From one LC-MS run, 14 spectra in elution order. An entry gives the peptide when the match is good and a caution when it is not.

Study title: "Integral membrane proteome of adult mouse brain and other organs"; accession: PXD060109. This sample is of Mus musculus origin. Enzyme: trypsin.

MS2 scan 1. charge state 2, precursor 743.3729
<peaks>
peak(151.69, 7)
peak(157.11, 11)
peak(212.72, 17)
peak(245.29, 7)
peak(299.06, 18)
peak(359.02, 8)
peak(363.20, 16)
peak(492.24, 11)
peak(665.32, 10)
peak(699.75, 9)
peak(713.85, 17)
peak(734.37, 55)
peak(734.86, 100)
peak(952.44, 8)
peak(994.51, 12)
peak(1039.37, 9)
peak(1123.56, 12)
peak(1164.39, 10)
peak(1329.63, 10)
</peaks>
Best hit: RPGGSQGKPEETSR (low, 60%)
Assigned peaks: 734.86 parent-NH3^2 | 734.37 parent-H2O^2 | 363.20 y_3 | 994.51 b_10 | 1123.56 b_11 | 157.11 y_1-H2O | 492.24 y_4 | 1329.63 y_13 | 665.32 y_13^2

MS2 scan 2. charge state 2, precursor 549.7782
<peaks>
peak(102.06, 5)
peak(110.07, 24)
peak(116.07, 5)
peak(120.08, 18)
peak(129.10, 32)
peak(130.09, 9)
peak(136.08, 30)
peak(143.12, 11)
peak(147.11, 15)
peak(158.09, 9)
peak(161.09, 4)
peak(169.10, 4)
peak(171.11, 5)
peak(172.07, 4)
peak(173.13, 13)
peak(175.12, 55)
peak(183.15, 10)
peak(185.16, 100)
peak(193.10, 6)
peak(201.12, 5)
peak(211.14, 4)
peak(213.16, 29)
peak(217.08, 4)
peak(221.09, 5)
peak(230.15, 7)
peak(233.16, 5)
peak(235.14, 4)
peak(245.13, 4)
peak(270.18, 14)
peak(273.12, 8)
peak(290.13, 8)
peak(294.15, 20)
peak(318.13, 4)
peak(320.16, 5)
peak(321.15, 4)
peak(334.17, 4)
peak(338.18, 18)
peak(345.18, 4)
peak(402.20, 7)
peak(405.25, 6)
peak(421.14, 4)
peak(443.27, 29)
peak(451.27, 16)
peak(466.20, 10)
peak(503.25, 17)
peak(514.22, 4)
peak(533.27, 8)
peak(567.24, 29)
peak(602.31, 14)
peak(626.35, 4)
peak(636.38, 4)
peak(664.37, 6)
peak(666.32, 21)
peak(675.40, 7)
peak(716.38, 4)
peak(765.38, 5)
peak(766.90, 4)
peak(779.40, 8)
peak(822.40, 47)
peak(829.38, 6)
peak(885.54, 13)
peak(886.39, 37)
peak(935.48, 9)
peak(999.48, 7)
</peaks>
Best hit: VLGYVTGDM[+15.9949]K (high, 99%)
Chemical formula: C48H79N11O16S; Cleavages seen: 8 of 9
Assigned peaks: 185.16 a_2 | 822.40 y_8-CH4SO | 886.39 y_8 | 129.10 y_1-H2O | 136.08 imm Y | 567.24 y_5 | 213.16 b_2 | 666.32 y_6 | 294.15 y_2 | 503.25 y_5-CH4SO | 147.11 y_1 | 602.31 y_6-CH4SO | 270.18 b_3 | 466.20 y_4 | 130.09 y_1-NH3 | 935.48 y_9-CH4SO | 402.20 y_4-CH4SO | 999.48 y_9 | 230.15 y_2-CH4SO | 829.38 y_7 | 320.16 int(GYV) | 765.38 y_7-CH4SO | 334.17 int(LGY) | 345.18 y_3-CH4SO | 421.14 int(TGDM[+15.9949])

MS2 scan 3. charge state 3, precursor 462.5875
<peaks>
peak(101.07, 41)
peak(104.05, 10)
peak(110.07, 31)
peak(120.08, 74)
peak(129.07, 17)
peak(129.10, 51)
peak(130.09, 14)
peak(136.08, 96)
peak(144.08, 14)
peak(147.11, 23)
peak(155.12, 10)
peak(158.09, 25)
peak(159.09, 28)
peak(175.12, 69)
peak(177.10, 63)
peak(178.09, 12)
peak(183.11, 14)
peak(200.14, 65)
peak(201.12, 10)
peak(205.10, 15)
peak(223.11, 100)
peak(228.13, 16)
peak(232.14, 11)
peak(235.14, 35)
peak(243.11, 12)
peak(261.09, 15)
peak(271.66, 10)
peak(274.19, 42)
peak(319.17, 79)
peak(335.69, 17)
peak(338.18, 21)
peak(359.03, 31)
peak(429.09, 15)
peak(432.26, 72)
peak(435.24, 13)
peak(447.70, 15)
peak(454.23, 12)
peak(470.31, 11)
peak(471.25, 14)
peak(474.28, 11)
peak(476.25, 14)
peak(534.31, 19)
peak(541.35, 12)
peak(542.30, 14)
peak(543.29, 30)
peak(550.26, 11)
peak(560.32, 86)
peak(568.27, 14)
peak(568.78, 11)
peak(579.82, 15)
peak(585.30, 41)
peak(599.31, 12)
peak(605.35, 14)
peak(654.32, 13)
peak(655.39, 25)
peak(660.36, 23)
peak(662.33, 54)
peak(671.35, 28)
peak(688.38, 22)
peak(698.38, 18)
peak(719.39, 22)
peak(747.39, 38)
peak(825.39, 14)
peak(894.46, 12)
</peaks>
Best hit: NIKDNLQQISGR (high, 99%)
Chemical formula: C57H100N20O20; Cleavages seen: 9 of 11
Assigned peaks: 560.32 y_5 | 319.17 y_3 | 432.26 y_4 | 175.12 y_1 | 200.14 a_2 | 585.30 b_5 | 101.07 imm Q | 543.29 y_5-NH3 | 671.35 y_6-NH3 | 158.09 y_1-NH3 | 688.38 y_6 | 698.38 b_6 | 228.13 b_2 | 579.82 y_10^2 | 568.27 b_5-NH3 | 542.30 y_5-H2O | 471.25 b_4 | 454.23 b_4-NH3 | 232.14 y_2 | 271.66 y_5-H2O^2

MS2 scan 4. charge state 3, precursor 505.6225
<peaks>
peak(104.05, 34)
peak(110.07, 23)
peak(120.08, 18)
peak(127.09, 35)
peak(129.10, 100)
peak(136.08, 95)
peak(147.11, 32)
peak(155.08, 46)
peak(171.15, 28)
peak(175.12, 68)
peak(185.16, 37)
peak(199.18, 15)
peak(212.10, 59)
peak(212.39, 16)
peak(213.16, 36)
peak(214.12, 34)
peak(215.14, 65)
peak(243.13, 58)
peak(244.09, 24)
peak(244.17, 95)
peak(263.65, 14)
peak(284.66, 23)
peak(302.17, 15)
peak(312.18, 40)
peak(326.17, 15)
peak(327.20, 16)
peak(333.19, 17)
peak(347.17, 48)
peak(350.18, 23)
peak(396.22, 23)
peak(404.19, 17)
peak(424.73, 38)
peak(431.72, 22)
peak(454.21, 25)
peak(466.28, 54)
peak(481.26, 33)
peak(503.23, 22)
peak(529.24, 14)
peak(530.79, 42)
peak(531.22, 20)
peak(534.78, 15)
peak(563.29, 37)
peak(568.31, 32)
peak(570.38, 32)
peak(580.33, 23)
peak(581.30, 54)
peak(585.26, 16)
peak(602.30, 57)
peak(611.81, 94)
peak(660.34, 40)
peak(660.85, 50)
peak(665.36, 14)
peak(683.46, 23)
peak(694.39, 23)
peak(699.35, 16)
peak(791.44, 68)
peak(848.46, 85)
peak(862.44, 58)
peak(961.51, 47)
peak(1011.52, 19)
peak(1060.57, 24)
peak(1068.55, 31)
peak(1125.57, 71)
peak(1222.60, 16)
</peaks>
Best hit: IEIVVVGTGNKTER (fairly high, 90%)
Chemical formula: C65H115N19O22; Cleavages seen: 6 of 13
Assigned peaks: 175.12 y_1 | 215.14 a_2 | 243.13 b_2 | 862.44 y_8 | 961.51 y_9 | 530.79 y_10^2 | 481.26 y_9^2 | 1060.57 y_10 | 580.33 y_11^2 | 431.72 y_8^2
Likely also present: VKQDMPPPGGYGPIDYKR [z=4] - 466.28 y_3 | 581.30 y_4 | 602.30 b_5 | 694.39 y_5 | 699.35 b_6 | 791.44 y_6 | 848.46 y_7 | 1011.52 y_8 | 1068.55 y_9 | 1125.57 y_10

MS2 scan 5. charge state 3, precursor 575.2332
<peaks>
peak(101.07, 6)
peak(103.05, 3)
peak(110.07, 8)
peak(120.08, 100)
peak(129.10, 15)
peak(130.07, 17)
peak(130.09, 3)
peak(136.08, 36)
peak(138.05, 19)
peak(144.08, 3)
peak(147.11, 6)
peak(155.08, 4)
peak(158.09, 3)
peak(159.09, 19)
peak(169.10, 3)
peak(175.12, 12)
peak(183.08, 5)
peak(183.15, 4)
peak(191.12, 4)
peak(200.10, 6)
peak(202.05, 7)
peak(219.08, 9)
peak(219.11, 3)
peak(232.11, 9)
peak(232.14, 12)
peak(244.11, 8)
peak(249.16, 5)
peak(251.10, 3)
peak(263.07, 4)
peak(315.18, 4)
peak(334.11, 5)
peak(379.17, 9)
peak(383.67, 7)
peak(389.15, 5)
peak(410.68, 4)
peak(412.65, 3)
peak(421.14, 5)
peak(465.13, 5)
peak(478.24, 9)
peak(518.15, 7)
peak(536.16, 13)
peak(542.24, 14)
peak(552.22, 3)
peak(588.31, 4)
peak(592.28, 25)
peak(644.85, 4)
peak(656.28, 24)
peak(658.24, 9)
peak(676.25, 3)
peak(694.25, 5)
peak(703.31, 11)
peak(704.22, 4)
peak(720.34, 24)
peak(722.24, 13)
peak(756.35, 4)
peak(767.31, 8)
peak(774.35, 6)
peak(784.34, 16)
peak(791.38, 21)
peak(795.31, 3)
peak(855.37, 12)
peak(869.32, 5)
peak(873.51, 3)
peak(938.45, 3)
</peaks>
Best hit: AM[+15.9949]DSDWFAQNYM[+15.9949]GR (high, 99%)
Chemical formula: C73H102N20O25S2; Cleavages seen: 11 of 13
Assigned peaks: 120.08 imm F | 136.08 imm Y | 592.28 y_5-CH4SO | 656.28 y_5 | 720.34 y_6-CH4SO | 791.38 y_7-CH4SO | 159.09 imm W | 784.34 y_6 | 542.24 y_4 | 536.16 b_5 | 722.24 b_6 | 855.37 y_7 | 175.12 y_1 | 232.14 y_2 | 219.08 b_2 | 478.24 y_4-CH4SO | 379.17 y_3 | 767.31 y_6-NH3 | 518.15 b_5-H2O | 101.07 imm Q | 200.10 int(AQ) | 334.11 b_3 | 694.25 a_6 | 869.32 b_7 | 389.15 int(SDW) | 465.13 int(M[+15.9949]DSD) | 155.08 b_2-CH4SO | 315.18 y_3-CH4SO | 263.07 int(M[+15.9949]D) | 704.22 b_6-H2O | 191.12 int(FA-CO) | 219.11 int(FA) | 158.09 y_1-NH3

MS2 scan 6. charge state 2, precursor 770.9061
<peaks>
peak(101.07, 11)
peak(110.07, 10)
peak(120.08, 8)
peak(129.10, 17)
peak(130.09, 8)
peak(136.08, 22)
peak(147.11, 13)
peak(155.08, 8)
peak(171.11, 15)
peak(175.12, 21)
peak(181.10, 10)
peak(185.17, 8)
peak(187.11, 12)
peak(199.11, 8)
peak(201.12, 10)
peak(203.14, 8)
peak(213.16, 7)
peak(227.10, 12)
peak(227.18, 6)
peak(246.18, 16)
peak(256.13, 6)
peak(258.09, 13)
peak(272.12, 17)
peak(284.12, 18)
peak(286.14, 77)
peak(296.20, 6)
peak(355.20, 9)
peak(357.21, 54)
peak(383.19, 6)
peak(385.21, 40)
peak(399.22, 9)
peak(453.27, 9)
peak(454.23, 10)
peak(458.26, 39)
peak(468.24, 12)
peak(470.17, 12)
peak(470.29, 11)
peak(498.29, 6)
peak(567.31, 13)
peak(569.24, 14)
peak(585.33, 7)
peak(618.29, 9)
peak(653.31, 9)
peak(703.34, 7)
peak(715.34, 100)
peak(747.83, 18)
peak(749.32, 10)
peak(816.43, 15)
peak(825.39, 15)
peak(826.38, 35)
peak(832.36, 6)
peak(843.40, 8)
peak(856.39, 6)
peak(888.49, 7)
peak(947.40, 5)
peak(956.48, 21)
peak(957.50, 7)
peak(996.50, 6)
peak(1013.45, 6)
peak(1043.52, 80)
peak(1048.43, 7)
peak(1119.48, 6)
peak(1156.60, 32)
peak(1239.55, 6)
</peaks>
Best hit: LGDVISIQPC[+57.0215]PDVK (high, 99%)
Chemical formula: C67H113N17O22S; Cleavages seen: 11 of 13
Assigned peaks: 715.34 y_6 | 1043.52 y_9 | 286.14 b_3 | 357.21 a_4 | 385.21 b_4 | 458.26 y_4 | 826.38 y_7-NH3 | 1156.60 y_10 | 956.48 y_8 | 129.10 y_1-H2O | 272.12 int(GDV) | 246.18 y_2 | 171.11 b_2 | 825.39 y_7-H2O | 569.24 int(PC[+57.0215]PDV) | 258.09 int(PC[+57.0215]) | 147.11 y_1 | 567.31 b_6-H2O | 470.17 int(PC[+57.0215]PD) | 101.07 imm Q | 470.29 a_5 | 201.12 int(IS) | 618.29 y_5 | 843.40 y_7 | 130.09 y_1-NH3 | 185.17 int(VI-CO) | 213.16 int(VI) | 585.33 b_6 | 498.29 b_5

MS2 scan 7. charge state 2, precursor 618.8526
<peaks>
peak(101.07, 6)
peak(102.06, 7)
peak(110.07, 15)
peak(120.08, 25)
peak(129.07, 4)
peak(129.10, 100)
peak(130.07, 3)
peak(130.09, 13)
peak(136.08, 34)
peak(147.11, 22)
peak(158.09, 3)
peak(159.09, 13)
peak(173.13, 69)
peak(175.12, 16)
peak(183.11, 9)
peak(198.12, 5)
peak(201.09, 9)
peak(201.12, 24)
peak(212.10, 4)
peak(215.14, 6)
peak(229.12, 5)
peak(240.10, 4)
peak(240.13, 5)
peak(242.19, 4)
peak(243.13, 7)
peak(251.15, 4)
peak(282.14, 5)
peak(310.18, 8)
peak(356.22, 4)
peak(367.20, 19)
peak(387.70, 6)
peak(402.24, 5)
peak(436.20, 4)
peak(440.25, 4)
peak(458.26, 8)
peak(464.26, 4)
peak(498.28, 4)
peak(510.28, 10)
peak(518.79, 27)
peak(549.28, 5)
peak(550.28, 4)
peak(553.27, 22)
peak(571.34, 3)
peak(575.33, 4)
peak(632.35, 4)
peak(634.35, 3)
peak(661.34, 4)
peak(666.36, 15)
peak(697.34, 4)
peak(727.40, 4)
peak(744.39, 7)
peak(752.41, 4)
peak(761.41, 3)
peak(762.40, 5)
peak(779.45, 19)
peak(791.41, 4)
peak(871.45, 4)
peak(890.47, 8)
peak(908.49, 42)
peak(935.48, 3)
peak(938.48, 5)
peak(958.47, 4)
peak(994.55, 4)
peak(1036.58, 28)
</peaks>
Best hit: SLKELLWGYK (high, 99%)
Chemical formula: C60H93N13O15; Cleavages seen: 9 of 9
Assigned peaks: 129.10 y_1-H2O | 173.13 a_2 | 908.49 y_7 | 136.08 imm Y | 1036.58 y_8 | 518.79 y_8^2 | 201.12 b_2 | 553.27 y_4 | 147.11 y_1 | 779.45 y_6 | 367.20 y_3 | 666.36 y_5 | 130.09 y_1-NH3 | 159.09 imm W | 510.28 y_8-NH3^2 | 183.11 b_2-H2O | 458.26 b_4 | 890.47 y_7-H2O | 310.18 y_2 | 243.13 int(EL) | 102.06 imm E | 215.14 int(EL-CO) | 356.22 int(ELL) | 242.19 int(LK) | 575.33 y_9^2 | 440.25 b_4-H2O | 571.34 b_5

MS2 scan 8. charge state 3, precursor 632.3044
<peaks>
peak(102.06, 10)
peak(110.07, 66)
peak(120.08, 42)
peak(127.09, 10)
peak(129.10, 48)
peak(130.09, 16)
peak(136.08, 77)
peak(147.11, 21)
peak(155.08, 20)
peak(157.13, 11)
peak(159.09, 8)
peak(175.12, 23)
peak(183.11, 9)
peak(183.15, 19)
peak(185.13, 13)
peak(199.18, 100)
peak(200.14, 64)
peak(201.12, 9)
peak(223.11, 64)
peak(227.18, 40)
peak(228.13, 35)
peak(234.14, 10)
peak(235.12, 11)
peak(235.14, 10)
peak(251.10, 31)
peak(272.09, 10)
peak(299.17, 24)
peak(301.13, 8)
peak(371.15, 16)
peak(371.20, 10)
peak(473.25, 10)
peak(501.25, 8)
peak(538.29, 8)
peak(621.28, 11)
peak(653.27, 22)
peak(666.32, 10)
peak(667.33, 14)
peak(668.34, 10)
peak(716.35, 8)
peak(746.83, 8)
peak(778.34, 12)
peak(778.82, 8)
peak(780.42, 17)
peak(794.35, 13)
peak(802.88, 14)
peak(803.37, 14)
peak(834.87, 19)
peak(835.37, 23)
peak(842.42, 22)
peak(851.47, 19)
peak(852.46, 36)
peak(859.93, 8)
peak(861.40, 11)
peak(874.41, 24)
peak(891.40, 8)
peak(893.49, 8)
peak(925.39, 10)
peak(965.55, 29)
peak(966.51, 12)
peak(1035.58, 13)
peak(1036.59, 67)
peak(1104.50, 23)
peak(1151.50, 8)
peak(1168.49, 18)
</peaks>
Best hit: LLLSYHGWMFEM[+15.9949]HSK (fairly high, 95%)
Chemical formula: C88H127N21O22S2; Cleavages seen: 10 of 14
Assigned peaks: 199.18 a_2 | 136.08 imm Y | 110.07 imm H | 129.10 y_1-H2O | 120.08 imm F | 227.18 b_2 | 835.37 y_13^2 isotope | 1104.50 y_9-CH4SO | 653.27 y_10^2 | 147.11 y_1 | 834.87 y_13^2 | 1168.49 y_9 | 130.09 y_1-NH3 | 794.35 y_6 | 778.34 y_12^2 | 861.40 y_7-CH4SO | 621.28 y_10-CH4SO^2 | 371.20 y_3 | 102.06 imm E | 234.14 y_2 | 925.39 y_7 | 159.09 imm W | 501.25 int(LSYH) | 891.40 y_14^2

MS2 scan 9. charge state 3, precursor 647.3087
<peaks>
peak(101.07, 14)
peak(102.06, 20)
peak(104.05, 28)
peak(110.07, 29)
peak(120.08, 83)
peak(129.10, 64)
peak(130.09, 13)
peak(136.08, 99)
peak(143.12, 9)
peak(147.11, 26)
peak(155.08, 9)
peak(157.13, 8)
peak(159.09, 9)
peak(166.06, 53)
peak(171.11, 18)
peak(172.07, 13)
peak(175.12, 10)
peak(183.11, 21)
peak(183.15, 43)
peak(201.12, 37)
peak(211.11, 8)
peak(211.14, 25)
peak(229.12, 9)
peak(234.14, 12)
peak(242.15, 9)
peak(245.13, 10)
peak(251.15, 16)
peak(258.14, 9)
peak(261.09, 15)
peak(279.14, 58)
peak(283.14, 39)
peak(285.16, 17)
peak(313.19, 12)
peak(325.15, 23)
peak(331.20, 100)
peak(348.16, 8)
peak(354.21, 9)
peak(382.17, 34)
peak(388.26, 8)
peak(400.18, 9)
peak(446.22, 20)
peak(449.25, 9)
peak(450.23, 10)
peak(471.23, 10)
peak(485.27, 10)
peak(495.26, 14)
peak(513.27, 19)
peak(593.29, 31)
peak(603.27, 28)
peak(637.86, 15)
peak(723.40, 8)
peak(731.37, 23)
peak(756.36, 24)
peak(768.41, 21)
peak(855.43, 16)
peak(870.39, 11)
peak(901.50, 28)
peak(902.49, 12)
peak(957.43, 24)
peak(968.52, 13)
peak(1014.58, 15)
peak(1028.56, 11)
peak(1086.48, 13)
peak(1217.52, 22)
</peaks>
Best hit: EVNGLPIMESNYFDPSK (high, 99%)
Chemical formula: C86H130N20O29S; Cleavages seen: 13 of 16
Assigned peaks: 331.20 y_3 | 136.08 imm Y | 120.08 imm F | 129.10 y_1-H2O | 183.15 int(LP-CO) | 201.12 a_2 | 382.17 b_4-H2O | 593.29 y_5 | 104.05 imm M | 147.11 y_1 | 211.14 int(LP) | 756.36 y_6 | 957.43 y_8 | 325.15 b_3-H2O | 1217.52 y_10 | 102.06 a_1 | 446.22 y_4 | 513.27 b_5 | 171.11 int(GL) | 285.16 int(NGL) | 261.09 int(ME) | 495.26 b_5-H2O | 130.09 y_1-NH3 | 1086.48 y_9 | 172.07 int(NG) | 234.14 y_2 | 313.19 y_3-H2O | 870.39 y_7 | 485.27 a_5 | 471.23 int(PIME) | 143.12 int(GL-CO) | 400.18 b_4 | 229.12 b_2 | 723.40 b_7 | 211.11 b_2-H2O

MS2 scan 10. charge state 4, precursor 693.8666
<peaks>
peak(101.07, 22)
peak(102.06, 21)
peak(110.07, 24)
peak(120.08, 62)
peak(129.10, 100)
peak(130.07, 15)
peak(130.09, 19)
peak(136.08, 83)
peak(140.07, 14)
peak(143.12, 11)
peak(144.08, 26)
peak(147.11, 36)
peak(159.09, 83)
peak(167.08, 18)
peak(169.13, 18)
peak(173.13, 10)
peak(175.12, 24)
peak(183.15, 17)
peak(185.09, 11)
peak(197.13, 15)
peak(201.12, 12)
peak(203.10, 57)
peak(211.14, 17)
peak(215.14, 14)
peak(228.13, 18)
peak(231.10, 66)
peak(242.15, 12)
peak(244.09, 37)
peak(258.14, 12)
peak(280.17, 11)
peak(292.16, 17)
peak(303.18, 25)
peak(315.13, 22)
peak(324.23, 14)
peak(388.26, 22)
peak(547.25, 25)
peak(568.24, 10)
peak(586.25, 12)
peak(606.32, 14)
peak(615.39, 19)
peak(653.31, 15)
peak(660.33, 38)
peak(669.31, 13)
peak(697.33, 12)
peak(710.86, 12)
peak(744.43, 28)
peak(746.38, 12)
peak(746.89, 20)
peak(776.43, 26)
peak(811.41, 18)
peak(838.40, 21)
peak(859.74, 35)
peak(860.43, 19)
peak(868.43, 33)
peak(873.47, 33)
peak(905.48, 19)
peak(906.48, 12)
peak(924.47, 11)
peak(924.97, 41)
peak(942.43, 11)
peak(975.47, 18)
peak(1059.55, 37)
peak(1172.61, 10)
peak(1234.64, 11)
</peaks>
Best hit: YKPIILTDDQVDQALWEEQVLQK (fairly high, 90%)
Chemical formula: C126H198N30O40; Cleavages seen: 7 of 22
Assigned peaks: 129.10 y_1-H2O | 159.09 imm W | 136.08 imm Y | 1059.55 y_8 | 147.11 y_1 | 873.47 y_7 | 744.43 y_6 | 101.07 imm Q | 388.26 y_3 | 315.13 int(DQA) | 102.06 imm E | 615.39 b_5 | 130.09 y_1-NH3 | 292.16 b_2 | 324.23 int(PII) | 258.14 y_2-NH3

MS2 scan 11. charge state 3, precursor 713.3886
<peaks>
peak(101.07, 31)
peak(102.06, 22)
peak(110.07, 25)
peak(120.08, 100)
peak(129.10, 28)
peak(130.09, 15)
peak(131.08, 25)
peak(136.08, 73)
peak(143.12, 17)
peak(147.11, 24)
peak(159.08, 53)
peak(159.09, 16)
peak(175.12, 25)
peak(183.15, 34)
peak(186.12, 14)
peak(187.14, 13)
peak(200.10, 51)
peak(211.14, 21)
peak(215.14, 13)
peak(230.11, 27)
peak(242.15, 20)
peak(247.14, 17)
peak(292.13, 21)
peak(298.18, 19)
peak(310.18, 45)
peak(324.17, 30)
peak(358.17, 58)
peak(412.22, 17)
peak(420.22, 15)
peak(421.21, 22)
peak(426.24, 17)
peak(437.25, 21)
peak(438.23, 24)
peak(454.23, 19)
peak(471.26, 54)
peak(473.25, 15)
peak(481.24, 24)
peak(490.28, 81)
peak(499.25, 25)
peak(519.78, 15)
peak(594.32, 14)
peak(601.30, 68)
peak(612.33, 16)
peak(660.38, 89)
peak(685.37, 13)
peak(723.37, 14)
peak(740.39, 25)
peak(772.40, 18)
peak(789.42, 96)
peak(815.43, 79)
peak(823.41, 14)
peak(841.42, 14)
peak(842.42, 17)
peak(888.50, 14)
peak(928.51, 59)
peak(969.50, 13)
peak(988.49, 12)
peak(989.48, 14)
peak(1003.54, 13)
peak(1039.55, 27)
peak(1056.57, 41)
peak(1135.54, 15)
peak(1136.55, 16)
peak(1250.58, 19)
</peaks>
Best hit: SAAQLPLSNSLQLTLYQYK (high, 99%)
Chemical formula: C97H156N24O30; Cleavages seen: 12 of 18
Assigned peaks: 815.43 y_6 | 136.08 imm Y | 601.30 y_4 | 928.51 y_7 | 358.17 b_4 | 471.26 b_5 | 159.08 b_2 | 310.18 y_2 | 1056.57 y_8 | 101.07 imm Q | 129.10 y_1-H2O | 1039.55 y_8-NH3 | 230.11 b_3 | 499.25 int(PLSNS) | 131.08 a_2 | 147.11 y_1 | 438.23 y_3 | 421.21 y_3-NH3 | 298.18 int(PLS) | 454.23 b_5-NH3 | 412.22 int(PLSN) | 612.33 int(PLSNSL) | 420.22 y_3-H2O | 519.78 y_8-H2O^2 | 130.09 y_1-NH3 | 969.50 b_10
Likely also present: SVHITFSSFENVEGLPAFR [z=3] - 175.12 y_1 | 324.17 b_3 | 437.25 b_4 | 490.28 y_4 | 660.38 y_6 | 685.37 b_6 | 772.40 b_7 | 789.42 y_7 | 888.50 y_8 | 1135.54 b_10

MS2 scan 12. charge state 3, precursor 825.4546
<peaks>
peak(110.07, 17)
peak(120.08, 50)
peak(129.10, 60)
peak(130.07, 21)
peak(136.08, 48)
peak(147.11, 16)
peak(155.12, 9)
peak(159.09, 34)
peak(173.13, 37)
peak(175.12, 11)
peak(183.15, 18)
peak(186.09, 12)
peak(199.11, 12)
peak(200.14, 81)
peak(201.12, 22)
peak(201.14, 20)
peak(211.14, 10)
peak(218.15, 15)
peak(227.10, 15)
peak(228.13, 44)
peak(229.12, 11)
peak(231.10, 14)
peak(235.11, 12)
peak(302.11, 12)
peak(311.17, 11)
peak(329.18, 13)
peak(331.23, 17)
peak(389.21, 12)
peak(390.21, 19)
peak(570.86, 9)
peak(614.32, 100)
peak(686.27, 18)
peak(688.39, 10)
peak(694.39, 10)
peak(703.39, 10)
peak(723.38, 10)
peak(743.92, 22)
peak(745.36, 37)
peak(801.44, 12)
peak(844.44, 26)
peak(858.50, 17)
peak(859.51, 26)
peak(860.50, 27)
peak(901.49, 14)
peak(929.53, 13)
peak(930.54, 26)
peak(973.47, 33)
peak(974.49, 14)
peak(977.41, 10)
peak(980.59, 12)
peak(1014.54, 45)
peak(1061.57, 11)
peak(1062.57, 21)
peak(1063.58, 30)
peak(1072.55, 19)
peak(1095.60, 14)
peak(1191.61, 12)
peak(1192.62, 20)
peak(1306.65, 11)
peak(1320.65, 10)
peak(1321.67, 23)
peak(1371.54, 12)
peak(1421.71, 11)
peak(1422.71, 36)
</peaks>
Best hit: KLALKTIDWVSFVEVMPQNQK (fairly high, 90%)
Chemical formula: C114H184N28O31S; Cleavages seen: 8 of 20
Assigned peaks: 614.32 y_5 | 129.10 y_1-H2O | 120.08 imm F | 745.36 y_6 | 159.09 imm W | 973.47 y_8 | 844.44 y_7 | 1072.55 y_9 | 147.11 y_1 | 389.21 y_3 | 1306.65 y_11

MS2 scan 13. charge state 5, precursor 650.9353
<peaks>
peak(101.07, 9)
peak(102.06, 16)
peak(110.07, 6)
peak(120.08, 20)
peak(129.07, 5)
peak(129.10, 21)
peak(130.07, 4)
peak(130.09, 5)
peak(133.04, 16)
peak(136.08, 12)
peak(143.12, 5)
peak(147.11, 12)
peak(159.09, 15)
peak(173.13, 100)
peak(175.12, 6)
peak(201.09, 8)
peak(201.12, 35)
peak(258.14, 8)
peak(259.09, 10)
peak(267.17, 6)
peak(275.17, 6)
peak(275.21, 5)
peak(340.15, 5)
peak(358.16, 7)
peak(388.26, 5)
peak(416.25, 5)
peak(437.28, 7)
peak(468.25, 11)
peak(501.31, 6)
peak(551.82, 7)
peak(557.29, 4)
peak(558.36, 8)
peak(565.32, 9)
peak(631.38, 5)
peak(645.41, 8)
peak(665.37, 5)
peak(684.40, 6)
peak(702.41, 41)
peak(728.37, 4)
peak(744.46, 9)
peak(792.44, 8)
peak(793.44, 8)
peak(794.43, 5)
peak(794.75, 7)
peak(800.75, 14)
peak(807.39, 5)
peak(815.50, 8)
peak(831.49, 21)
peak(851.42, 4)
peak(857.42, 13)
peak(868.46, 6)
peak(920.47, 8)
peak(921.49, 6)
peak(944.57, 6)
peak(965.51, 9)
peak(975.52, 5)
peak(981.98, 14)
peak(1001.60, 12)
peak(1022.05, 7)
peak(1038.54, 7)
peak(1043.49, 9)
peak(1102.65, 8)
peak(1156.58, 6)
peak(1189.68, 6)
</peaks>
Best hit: KPNQPYEWISYKEVAELAEC[+57.0215]IGSGLIQK (high, 99%)
Chemical formula: C147H228N36O45S; Cleavages seen: 14 of 27
Assigned peaks: 702.41 y_7 | 129.10 y_1-H2O | 102.06 imm E | 133.04 imm C(cam) | 159.09 imm W | 981.98 b_16^2 | 857.42 b_7 | 136.08 imm Y | 147.11 y_1 | 468.25 b_4 | 101.07 imm Q | 1043.49 b_8 | 815.50 y_8 | 258.14 y_2-NH3 | 558.36 y_5 | 275.17 y_2 | 684.40 y_7-H2O | 1156.58 b_9 | 388.26 y_3 | 130.09 y_1-NH3 | 975.52 y_9 | 794.43 y_15^2 | 728.37 b_6

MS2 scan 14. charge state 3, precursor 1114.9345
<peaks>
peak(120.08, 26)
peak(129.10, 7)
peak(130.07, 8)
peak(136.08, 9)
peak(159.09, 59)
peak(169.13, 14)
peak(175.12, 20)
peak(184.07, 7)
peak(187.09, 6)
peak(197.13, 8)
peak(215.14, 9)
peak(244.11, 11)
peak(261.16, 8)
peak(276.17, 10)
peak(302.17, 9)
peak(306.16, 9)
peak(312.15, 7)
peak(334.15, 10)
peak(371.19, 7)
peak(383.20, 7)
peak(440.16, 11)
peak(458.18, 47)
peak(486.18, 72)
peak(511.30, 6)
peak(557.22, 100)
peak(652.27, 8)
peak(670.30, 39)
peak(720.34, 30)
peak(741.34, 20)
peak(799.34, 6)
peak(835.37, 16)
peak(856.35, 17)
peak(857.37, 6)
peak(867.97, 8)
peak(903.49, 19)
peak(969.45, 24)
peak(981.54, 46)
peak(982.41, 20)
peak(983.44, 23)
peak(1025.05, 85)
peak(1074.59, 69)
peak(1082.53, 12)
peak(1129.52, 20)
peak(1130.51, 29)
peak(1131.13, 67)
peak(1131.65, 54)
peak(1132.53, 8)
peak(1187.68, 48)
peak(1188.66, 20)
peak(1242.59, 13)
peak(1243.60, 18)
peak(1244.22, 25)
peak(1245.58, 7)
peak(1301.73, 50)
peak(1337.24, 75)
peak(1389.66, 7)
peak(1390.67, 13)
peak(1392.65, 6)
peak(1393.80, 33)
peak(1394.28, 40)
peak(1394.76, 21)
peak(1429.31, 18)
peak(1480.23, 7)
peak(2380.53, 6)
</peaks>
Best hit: [-17.0265]-QMGWALADLLLVSGVATATTLAWHRVSPPAAR (fairly high, 90%)
Chemical formula: C152H240N42O41S; Cleavages seen: 14 of 31
Assigned peaks: 557.22 b_5 | 1025.05 y_20^2 | 1337.24 y_26^2 | 486.18 b_4 | 1074.59 y_21^2 | 1131.13 y_22^2 | 159.09 imm W | 1301.73 y_25^2 | 1187.68 y_23^2 | 458.18 a_4 | 981.54 y_19^2 | 670.30 b_6 | 1244.22 y_24^2 | 969.45 b_9 | 175.12 y_1 | 741.34 b_7 | 903.49 y_17^2 | 1429.31 y_28^2 | 1082.53 b_10 | 244.11 int(GW) | 215.14 int(TL) | 197.13 int(TL-H2O) | 867.97 y_16^2 | 371.19 int(ALAD) | 511.30 y_5